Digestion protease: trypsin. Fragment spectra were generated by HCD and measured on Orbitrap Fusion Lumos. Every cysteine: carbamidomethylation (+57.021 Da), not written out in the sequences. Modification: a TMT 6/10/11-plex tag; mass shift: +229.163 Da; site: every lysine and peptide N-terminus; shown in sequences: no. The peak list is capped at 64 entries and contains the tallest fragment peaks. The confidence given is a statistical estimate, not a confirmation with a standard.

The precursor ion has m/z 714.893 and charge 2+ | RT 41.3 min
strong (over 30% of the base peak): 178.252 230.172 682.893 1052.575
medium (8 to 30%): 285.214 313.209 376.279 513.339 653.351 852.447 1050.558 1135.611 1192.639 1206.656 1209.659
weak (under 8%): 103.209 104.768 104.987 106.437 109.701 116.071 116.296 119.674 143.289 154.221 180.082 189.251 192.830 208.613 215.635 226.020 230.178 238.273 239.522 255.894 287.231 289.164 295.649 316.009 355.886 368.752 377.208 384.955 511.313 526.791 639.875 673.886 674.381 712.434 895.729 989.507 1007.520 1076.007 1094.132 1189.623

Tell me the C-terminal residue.
Residue: lysine (K).

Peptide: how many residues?
8 residues.

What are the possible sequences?
M[Oxidation]PENAQHK, 0.95

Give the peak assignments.
682.893 → p-CH4SO++
1052.575 → y(7)+
230.172 → cleaved tag
513.339 → y(2)+
376.279 → y(1)+
852.447 → b(6)-CH4SO+
653.351 → b(4)-CH4SO+
377.208 → b(1)+
526.791 → y(7)++
712.434 → y(4)+
989.507 → b(7)-CH4SO+

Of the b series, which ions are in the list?
b1.

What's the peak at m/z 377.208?
The peak at m/z 377.208 belongs to b(1)+, i.e. the first residue (M), charge 1+.